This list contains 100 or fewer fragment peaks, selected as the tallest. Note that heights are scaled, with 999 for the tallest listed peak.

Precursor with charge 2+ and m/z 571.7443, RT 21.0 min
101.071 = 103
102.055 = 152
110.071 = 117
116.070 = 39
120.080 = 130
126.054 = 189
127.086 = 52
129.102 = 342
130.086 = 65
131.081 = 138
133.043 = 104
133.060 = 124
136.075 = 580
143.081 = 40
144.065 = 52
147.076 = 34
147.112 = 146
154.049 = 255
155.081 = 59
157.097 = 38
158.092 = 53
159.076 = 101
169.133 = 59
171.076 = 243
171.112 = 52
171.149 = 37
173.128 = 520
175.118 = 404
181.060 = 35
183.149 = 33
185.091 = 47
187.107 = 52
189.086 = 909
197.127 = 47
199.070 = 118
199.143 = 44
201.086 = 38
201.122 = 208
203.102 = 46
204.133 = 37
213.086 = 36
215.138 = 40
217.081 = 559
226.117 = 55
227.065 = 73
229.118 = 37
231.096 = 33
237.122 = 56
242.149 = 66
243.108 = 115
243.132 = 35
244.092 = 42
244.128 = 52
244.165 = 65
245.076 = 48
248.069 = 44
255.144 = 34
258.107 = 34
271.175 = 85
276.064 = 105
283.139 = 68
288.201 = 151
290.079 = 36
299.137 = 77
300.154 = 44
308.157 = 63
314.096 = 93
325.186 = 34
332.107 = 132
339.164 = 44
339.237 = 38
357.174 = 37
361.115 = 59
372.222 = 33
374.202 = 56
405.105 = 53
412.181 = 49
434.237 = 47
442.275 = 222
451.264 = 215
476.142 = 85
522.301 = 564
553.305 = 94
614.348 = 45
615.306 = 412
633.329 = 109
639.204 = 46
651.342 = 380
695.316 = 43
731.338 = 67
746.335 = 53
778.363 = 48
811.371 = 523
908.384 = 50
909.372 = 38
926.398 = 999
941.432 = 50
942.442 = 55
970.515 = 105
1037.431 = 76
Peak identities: 175.118 [y1 +R]; 288.201 [y2 +I]; 451.264 [y3 +Y]; 522.301 [y4 +A]; 651.342 [y5 +E]; 811.371 [y6 +C(+57.02)]; 926.398 [y7 +D]; 217.081 [b2 +SE]; 332.107 [b3 +D]; 158.092 [y1-NH3]; 271.175 [y2-NH3]; 434.237 [y3-NH3]; 633.329 [y5-H2O]; 908.384 [y7-H2O]; 909.372 [y7-NH3]; 1037.431 [y8-H2O]; 199.070 [b2-H2O]; 314.096 [b3-H2O]; 189.086 [a2]; 201.086 [int. EA]; 227.065 [int. ED-H2O]; 245.076 [int. ED]; 248.069 [int. DC(+57.02)-CO]; 276.064 [int. DC(+57.02)]; 290.079 [int. C(+57.02)E]; 361.115 [int. C(+57.02)EA]; 405.105 [int. EDC(+57.02)]; 476.142 [int. DC(+57.02)EA]; 102.055 [immonium E]; 133.043 [immonium C(cam)]; 136.075 [immonium Y]
Top hit: SEDC(+57.02)EAYIR
Confidence in the match: very high, 99%
Modifications: carbamidomethylation on C4
Precursor error: +2.7 ppm
Explained intensity: 54%
Observed mass: 1141.474 Da
Termini: one end was not made by the enzyme

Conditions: The sample was prepared from Actinia fragacea. Conditions of this sample: extract: SDT buffer protein extract, trypsin digest. Protease: trypsin. These spectra were measured on Q Exactive HF.